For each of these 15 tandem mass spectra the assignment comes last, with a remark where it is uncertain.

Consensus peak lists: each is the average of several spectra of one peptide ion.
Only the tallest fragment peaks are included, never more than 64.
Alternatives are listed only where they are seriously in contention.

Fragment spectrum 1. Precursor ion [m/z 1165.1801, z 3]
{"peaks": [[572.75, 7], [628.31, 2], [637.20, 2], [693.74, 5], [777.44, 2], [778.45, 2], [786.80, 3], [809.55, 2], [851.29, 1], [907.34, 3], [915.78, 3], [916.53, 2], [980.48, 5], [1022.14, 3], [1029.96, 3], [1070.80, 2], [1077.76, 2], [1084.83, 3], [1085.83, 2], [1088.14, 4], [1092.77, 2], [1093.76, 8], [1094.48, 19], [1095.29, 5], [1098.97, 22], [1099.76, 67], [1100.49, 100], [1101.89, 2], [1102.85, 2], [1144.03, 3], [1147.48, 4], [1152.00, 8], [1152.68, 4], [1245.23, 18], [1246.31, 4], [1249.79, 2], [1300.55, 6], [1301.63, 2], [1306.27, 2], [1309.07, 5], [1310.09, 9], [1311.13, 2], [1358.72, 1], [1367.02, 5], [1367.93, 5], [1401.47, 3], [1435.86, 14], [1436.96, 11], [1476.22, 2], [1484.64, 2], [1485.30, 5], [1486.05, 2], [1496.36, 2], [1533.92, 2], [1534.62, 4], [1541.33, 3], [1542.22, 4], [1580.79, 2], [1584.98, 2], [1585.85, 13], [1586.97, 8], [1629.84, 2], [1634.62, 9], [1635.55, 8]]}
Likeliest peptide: (+28.03)-VGEIS(+79.97)S(+79.97)DEGEDEVEEESVLEPLRPMFN(+0.98)IK(+28.03) 0.99
Calculated monoisotopic mass: 3492.5184 Da
Bonds covered: 5 of 28
Peaks accounted for:
* 1094.48 = y(18)(2+)
* 1245.23 = y(21)(2+)
* 1634.62 = y(28)-H3PO4(2+)
* 1152.00 = y(19)(2+)
* 980.48 = y(16)(2+)
* 1485.30 = y(25)-H3PO4(2+)
* 1534.62 = b(13)
* 907.34 = b(8)-H3PO4
* 1029.96 = y(17)(2+)

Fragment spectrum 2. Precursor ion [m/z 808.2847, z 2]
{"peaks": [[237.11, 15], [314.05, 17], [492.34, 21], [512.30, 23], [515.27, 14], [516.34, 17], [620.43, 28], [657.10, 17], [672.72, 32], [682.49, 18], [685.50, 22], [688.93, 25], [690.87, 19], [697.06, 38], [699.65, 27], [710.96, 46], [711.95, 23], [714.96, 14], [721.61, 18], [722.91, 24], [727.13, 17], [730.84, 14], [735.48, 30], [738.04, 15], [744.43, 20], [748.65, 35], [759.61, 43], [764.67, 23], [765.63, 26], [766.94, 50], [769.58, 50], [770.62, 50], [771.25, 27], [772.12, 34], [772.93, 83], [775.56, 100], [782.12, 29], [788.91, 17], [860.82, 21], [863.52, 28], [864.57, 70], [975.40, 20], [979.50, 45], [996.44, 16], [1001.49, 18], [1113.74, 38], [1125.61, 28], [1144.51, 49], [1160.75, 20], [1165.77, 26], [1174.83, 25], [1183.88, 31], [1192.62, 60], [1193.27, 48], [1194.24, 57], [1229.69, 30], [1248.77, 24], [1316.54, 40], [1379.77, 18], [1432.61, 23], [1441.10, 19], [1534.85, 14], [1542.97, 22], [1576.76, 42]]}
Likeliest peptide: DEM(+15.99)VEDEDADDVAM(+15.99) 0.90
Calculated monoisotopic mass: 1614.5549 Da
Bonds covered: 7 of 13
Peaks accounted for:
* 864.57 = b(7)
* 979.50 = b(8)
* 735.48 = b(6)
* 1125.61 = y(10)
* 863.52 = y(8)-H2O
* 620.43 = b(5)
* 1165.77 = b(10)
* 1432.61 = b(13)-H2O
* 1379.77 = b(12)
* 996.44 = y(9)
* 237.11 = y(2)

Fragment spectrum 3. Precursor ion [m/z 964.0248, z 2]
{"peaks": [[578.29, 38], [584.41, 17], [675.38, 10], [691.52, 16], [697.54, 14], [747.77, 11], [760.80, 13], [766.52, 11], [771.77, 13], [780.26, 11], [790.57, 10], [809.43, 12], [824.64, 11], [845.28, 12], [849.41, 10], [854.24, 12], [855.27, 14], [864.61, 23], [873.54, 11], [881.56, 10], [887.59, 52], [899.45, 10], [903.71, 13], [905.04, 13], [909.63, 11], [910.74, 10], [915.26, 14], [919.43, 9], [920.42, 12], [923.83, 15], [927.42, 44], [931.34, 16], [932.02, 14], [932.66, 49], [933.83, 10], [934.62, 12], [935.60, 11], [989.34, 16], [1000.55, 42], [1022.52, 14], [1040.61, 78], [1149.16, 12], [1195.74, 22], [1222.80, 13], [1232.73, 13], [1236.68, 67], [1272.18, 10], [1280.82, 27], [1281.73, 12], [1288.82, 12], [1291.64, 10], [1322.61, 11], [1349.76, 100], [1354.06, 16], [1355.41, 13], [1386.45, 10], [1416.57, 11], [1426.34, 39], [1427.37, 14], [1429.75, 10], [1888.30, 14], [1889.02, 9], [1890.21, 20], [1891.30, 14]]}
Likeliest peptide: TPLSVQDGELPVLPLSVY 0.90
Calculated monoisotopic mass: 1926.0350 Da
Bonds covered: 6 of 17
Peaks accounted for:
* 1349.76 = b(13)
* 1040.61 = b(10)
* 1236.68 = b(12)
* 887.59 = y(8)
* 927.42 = b(9)
* 1000.55 = y(9)
* 578.29 = y(5)
* 691.52 = y(6)
* 1022.52 = b(10)-H2O
* 899.45 = a(9)
* 790.57 = y(7)
* 1429.75 = y(13)

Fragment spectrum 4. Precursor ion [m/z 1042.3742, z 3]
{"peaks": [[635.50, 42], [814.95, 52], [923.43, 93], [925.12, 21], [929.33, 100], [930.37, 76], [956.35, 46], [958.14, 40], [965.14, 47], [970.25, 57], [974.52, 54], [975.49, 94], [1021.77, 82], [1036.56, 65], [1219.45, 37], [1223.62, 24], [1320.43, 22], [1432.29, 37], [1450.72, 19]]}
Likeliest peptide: (+28.03)-FLLDYENIDDDDDS(+79.97)DAES(+79.97)DDDEESK(+28.03) 0.55 / (+28.03)-FLLDYENIDDDDDS(+79.97)DAESDDDEES(+79.97)K(+28.03) 0.15 / (+28.03)-FLLDYENIDDDDDSDAES(+79.97)DDDEES(+79.97)K(+28.03) 0.15
Peaks accounted for under the best match:
* 923.43 = b(7)
* 635.50 = y(5)
* 1432.29 = b(23)(2+)
* 1223.62 = y(20)(2+)

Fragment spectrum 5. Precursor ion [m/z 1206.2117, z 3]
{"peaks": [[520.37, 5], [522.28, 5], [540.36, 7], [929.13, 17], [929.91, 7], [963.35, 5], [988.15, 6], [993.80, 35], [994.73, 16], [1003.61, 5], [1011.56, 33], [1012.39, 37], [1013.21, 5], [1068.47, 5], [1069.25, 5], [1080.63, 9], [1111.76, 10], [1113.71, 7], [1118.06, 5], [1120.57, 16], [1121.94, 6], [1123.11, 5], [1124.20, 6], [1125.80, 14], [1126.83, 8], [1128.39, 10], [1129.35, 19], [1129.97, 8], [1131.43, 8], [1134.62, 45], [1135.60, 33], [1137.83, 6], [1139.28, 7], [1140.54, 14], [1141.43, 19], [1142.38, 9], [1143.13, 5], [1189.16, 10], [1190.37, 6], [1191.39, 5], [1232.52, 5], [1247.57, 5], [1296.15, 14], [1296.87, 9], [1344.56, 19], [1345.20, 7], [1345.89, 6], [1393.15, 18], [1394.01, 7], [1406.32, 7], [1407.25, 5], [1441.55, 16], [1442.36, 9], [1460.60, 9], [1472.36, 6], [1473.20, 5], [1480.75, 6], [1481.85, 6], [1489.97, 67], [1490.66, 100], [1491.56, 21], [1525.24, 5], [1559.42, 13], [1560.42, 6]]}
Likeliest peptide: (+28.03)-STS(+79.97)SS(+79.97)PPPPPPSSSLPQQEQ(+0.98)EQDQQ(+0.98)QLPLRR 0.10 / (+28.03)-S(+79.97)TSSS(+79.97)PPPPPPSSSLPQQEQ(+0.98)EQDQQ(+0.98)QLPLRR 0.10 / (+28.03)-STSS(+79.97)S(+79.97)PPPPPPSSSLPQQEQ(+0.98)EQDQQ(+0.98)QLPLRR 0.10 / (+28.03)-ST(+79.97)SSS(+79.97)PPPPPPSSSLPQQEQ(+0.98)EQDQQ(+0.98)QLPLRR 0.10
Peaks accounted for under the best match:
* 1490.66 = y(26)(2+)
* 1134.62 = y(29)(3+)
* 1012.39 = y(16)(2+)
* 993.80 = y(26)(3+)
* 1344.56 = y(23)(2+) or b(24)-H2O(2+)
* 1393.15 = y(24)(2+)
* 929.13 = b(8) or y(24)(3+)
* 1441.55 = y(25)(2+)
* 1296.15 = y(22)(2+)
* 540.36 = b(5)-H3PO4
* 1068.47 = y(17)(2+)
* 520.37 = y(8)(2+)
* 1247.57 = y(21)(2+)

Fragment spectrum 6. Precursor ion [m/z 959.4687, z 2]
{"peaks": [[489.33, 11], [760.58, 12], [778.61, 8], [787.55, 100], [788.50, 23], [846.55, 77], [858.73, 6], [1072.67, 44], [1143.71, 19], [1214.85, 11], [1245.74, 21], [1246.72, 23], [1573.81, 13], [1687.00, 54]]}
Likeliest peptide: E(-18.01)TYLSQAALGDANADAIGR 0.90
Calculated monoisotopic mass: 1916.9228 Da
Bonds covered: 7 of 18
Peaks accounted for:
* 787.55 = y(8)
* 846.55 = b(8)
* 1687.00 = b(17)
* 1072.67 = y(11)
* 788.50 = y(8)+i
* 1143.71 = y(12)
* 1573.81 = b(16)
* 1214.85 = y(13)
* 489.33 = b(4)

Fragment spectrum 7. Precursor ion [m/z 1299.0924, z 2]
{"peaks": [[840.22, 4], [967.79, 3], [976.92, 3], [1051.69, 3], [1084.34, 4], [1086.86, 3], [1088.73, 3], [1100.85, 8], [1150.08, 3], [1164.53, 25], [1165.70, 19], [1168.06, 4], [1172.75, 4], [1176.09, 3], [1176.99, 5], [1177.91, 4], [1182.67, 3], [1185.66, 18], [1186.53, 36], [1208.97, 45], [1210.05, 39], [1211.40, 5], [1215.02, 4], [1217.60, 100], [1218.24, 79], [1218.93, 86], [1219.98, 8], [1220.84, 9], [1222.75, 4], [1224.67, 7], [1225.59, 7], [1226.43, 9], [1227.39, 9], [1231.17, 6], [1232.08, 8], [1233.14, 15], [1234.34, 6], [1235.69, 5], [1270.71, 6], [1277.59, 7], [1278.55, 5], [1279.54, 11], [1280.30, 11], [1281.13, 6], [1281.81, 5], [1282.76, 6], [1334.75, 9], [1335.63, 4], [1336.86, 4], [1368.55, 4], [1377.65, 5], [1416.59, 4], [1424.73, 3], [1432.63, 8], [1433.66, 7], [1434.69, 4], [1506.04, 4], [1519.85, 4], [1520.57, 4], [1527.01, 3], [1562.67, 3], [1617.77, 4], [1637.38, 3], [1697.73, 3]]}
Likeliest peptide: (+42.01)-M(+15.99)IS(+79.97)RSYTN(+0.98)LLDLASGNFPVM(+15.99)GR 0.90
Calculated monoisotopic mass: 2596.1703 Da
Bonds covered: 3 of 21
Peaks accounted for:
* 1164.53 = y(11)
* 1165.70 = y(11)+i
* 1279.54 = y(12)
* 1416.59 = b(11)-NH3
* 1519.85 = b(13)-H3PO4
* 1617.77 = b(13)

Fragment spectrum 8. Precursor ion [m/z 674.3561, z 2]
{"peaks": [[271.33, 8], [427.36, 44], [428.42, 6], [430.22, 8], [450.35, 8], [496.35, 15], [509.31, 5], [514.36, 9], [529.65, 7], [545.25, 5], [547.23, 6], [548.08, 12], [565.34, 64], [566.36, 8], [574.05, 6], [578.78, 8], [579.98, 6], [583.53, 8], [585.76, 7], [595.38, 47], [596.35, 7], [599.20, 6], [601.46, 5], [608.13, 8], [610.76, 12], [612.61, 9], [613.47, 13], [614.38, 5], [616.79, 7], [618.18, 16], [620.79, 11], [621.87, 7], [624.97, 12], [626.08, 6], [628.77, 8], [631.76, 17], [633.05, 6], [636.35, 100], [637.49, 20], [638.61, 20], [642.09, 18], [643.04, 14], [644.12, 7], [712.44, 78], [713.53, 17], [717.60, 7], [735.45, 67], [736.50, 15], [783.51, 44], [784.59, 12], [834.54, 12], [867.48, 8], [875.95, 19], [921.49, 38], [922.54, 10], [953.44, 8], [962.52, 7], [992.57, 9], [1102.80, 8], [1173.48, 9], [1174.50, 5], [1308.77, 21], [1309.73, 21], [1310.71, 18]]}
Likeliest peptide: QAAK(+28.03)SVVAN(+0.98)GM(+15.99)AR 0.99
Calculated monoisotopic mass: 1346.6976 Da
Bonds covered: 9 of 12
Peaks accounted for:
* 636.35 = y(6)
* 712.44 = b(7)
* 735.45 = y(7)
* 565.34 = y(5)
* 595.38 = b(6)-H2O
* 783.51 = b(8)
* 427.36 = b(4)
* 921.49 = y(9)
* 637.49 = y(6)+i
* 713.53 = b(7)+i
* 736.50 = y(7)+i
* 496.35 = b(5)-H2O
* 613.47 = b(6)
* 834.54 = y(8)
* 784.59 = b(8)+i
* 610.76 = y(12)(2+)
* 922.54 = y(9)+i
* 514.36 = b(5)
* 566.36 = y(5)+i
* 271.33 = b(3)
* 450.35 = y(4)
* 1102.80 = b(11)
* 428.42 = b(4)+i
* 547.23 = y(5)-H2O
* 601.46 = y(12)-H2O(2+)
* 614.38 = b(6)+i

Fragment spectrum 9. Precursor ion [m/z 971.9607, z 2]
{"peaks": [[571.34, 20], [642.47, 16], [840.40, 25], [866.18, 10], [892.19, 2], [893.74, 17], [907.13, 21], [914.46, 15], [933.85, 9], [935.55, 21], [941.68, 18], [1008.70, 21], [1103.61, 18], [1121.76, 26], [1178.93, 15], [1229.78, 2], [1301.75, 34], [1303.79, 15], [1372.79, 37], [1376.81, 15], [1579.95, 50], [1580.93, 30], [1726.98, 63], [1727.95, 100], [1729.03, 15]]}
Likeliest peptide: DGGAAAQAPTPAIGDSAQFPT 0.90
Calculated monoisotopic mass: 1941.9068 Da
Bonds covered: 8 of 20
Peaks accounted for:
* 1726.98 = b(19)
* 1579.95 = b(18)
* 1372.79 = y(14)
* 1301.75 = y(13)
* 1580.93 = b(18)+i
* 1121.76 = b(13)
* 840.40 = b(10)
* 935.55 = y(9)
* 1008.70 = b(12)
* 571.34 = b(7)
* 1103.61 = y(11)
* 642.47 = b(8)
* 1178.93 = b(14)

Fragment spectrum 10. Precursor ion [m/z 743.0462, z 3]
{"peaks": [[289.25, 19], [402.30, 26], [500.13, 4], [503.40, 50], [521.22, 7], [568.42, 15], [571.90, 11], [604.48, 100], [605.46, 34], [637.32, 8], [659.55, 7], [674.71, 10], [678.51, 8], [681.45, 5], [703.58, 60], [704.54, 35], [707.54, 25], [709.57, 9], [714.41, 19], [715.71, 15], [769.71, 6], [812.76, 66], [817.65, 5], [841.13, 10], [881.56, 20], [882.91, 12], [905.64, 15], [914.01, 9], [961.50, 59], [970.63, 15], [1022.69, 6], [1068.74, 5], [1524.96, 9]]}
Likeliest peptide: FDGNGYLISTIEDVVTTLNR 0.90
Calculated monoisotopic mass: 2226.1168 Da
Bonds covered: 7 of 19
Peaks accounted for:
* 604.48 = y(5)
* 812.76 = b(15)(2+)
* 703.58 = y(6)
* 503.40 = y(4)
* 704.54 = y(6)+i
* 605.46 = y(5)+i
* 402.30 = y(3)
* 289.25 = y(2)
* 674.71 = y(12)(2+)
* 1524.96 = b(14)
* 637.32 = b(6)-NH3
* 1068.74 = b(10)

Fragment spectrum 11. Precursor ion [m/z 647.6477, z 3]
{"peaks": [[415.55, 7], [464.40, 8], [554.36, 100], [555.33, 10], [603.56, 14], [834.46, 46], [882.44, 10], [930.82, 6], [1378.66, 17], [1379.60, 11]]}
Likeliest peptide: (+28.03)-SLS(+79.97)DIEQLLSDSIPC(+57.02)K(+28.03) 0.35 / (+28.03)-S(+79.97)LSDIEQLLSDSIPC(+57.02)K(+28.03) 0.25
Peaks accounted for under the best match:
* 554.36 = b(9)(2+)
* 834.46 = y(7)
* 1378.66 = b(12)-H2O
* 1379.60 = b(12)-H2O+i

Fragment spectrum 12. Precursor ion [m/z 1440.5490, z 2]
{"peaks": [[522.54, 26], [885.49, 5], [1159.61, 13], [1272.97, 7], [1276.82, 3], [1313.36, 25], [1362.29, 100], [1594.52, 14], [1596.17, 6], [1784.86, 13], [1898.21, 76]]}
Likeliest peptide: (+42.01)-S(+79.97)ISDEEAEIS(+79.97)ESEIEDYSETPYR 0.15 / (+42.01)-SIS(+79.97)DEEAEIS(+79.97)ESEIEDYSETPYR 0.10 / (+42.01)-S(+79.97)ISDEEAEISES(+79.97)EIEDYSETPYR 0.10 / (+42.01)-SIS(+79.97)DEEAEISES(+79.97)EIEDYSETPYR 0.10
Peaks accounted for under the best match:
* 1898.21 = y(15)
* 1784.86 = y(14)
* 1159.61 = y(9)
* 1272.97 = y(10)
* 885.49 = b(8)-H3PO4

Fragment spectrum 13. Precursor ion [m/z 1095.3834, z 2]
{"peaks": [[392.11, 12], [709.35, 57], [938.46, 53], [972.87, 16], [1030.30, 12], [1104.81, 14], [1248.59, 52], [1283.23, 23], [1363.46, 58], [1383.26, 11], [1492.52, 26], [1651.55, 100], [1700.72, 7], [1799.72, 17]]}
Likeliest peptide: (+28.03)-EES(+79.97)DEEDYGGDFGLFDEE 0.85
Calculated monoisotopic mass: 2188.7522 Da
Bonds covered: 6 of 17
Peaks accounted for:
* 1651.55 = b(14)
* 1363.46 = y(12)
* 709.35 = y(6)
* 1248.59 = y(11)
* 1492.52 = y(13)
* 392.11 = y(3)
* 1700.72 = b(15)-H3PO4

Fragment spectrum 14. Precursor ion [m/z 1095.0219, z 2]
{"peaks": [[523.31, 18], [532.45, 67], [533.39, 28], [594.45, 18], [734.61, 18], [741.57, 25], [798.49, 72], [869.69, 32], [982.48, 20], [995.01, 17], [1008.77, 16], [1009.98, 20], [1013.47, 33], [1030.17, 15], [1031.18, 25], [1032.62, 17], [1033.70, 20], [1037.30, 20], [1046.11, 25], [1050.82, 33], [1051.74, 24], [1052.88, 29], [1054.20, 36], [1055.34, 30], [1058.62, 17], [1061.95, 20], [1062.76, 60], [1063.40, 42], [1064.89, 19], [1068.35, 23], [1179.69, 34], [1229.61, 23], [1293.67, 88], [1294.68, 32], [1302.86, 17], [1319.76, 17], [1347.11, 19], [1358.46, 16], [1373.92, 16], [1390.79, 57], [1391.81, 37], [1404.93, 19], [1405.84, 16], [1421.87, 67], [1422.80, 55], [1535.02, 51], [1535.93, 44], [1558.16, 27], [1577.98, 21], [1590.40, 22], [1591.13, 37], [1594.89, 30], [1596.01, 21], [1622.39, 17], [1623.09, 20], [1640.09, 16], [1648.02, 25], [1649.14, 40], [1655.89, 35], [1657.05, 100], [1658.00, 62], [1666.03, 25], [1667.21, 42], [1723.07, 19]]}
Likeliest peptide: VLN(+0.98)DVLLQNM(+15.99)YAGFAGSM(+15.99)GR 0.35 / VLNDVLLQ(+0.98)NM(+15.99)YAGFAGSM(+15.99)GR 0.35 / VLNDVLLQN(+0.98)M(+15.99)YAGFAGSM(+15.99)GR 0.25
Peaks accounted for under the best match:
* 1293.67 = y(12)
* 798.49 = y(8)
* 1421.87 = y(13)
* 1422.80 = y(13)+i
* 1535.02 = y(14)
* 1535.93 = y(14)+i
* 1667.21 = b(15)
* 1179.69 = y(11)
* 1294.68 = y(12)+i
* 869.69 = y(9)
* 1648.02 = y(15)
* 741.57 = y(7)
* 1577.98 = b(14)-H2O
* 594.45 = y(6)
* 523.31 = y(5)
* 1302.86 = b(11)-H2O
* 1032.62 = y(10)
* 1373.92 = b(12)-H2O

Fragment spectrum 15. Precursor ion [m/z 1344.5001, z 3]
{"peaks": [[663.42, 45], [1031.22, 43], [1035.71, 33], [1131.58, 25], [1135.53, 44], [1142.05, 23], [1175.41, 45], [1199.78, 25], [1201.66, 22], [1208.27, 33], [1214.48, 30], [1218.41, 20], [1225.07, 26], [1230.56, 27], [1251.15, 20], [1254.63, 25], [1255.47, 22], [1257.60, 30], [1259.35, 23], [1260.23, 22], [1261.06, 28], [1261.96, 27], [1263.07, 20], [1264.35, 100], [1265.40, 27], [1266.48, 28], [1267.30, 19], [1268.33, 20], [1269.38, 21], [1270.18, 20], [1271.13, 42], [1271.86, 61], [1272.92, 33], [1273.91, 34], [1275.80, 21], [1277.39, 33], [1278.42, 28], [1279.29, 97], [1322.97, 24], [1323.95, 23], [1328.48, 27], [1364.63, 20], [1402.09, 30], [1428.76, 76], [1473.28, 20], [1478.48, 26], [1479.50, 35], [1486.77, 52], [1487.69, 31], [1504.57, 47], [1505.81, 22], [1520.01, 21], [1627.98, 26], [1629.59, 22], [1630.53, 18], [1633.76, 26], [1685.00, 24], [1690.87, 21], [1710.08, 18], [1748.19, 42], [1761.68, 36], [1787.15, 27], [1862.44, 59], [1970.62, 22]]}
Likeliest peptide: (+42.01)-QSSEEGDDDAVETVEQ(+0.98)AEVS(+79.97)S(+79.97)DDDDEAEAIEETEK(+28.03) 0.85
Calculated monoisotopic mass: 4030.4785 Da
Bonds covered: 11 of 34
Peaks accounted for:
* 1264.35 = y(21)(2+) or b(23)-H3PO4(2+)
* 1428.76 = b(25)(2+)
* 1504.57 = b(14)
* 663.42 = y(5)
* 1175.41 = b(11)
* 1135.53 = y(19)(2+)
* 1031.22 = b(19)(2+)
* 1479.50 = b(27)-H3PO4(2+)
* 1035.71 = y(17)(2+)
* 1478.48 = y(25)(2+)
* 1633.76 = b(15)
* 1199.78 = y(20)(2+)
* 1685.00 = b(30)(2+)
* 1629.59 = y(28)(2+)
* 1970.62 = y(16)
* 1364.63 = y(23)(2+)

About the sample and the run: The sample originates from Arabidopsis thaliana. Fragmentation by CID. Low-resolution MS/MS; allow 0.5 m/z on fragment masses.